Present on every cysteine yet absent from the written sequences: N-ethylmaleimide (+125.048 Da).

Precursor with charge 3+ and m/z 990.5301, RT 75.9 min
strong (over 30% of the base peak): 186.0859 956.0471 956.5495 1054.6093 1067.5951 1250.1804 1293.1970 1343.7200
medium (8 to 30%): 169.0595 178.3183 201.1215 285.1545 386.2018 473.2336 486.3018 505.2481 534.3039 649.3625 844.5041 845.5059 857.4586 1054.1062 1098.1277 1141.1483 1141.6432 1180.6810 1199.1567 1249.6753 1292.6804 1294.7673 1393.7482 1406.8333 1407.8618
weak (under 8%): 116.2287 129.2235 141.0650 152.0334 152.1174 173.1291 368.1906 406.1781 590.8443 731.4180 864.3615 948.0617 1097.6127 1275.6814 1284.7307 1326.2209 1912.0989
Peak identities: 486.3018 (y4), 649.3625 (y5 +Y), 857.4586 (y7 +AH), 1067.5951 (y9 +PI), 534.3039 (y9++), 1180.6810 (y10 +I), 590.8443 (y10++), 1406.8333 (y12 +LL), 956.0471 (y18++), 1054.1062 (y20++ +PV), 1097.6127 (y21++ +S), 1141.1483 (y22++ +S), 1292.6804 (y25++ +STD), 186.0859 (b2 +GQ), 285.1545 (b3 +V), 386.2018 (b4 +T), 473.2336 (b5 +S), 169.0595 (b2-NH3), 368.1906 (b4-H2O), 505.2481 (internal PGGGHV), 1054.6093 (y20++ M+1)
Candidate: GQVTSTDSSPVPGGGHVLLIPIAHYPTLR (prob. 99%)
Molecular formula: C133H213N37O40
Monoisotopic mass: 2968.5771 Da
Mass error: -2.9 ppm
Matched intensity: 47%
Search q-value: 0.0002
Measured neutral mass: 2968.568 Da
Order not shown by the fragments: G1-Q2, T6-D7, P10-V11, P12-V17, P21-I22, A23-H24, P26-R29

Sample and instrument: Organisms in this study: Yarrowia lipolytica and Rhodotorula toruloides. Conditions of this sample: strain: IFO0880; material: cells; method: label-free data-dependent acquisition, Orbitrap Fusion Lumos. Cleaved with trypsin. Fragmentation method: HCD.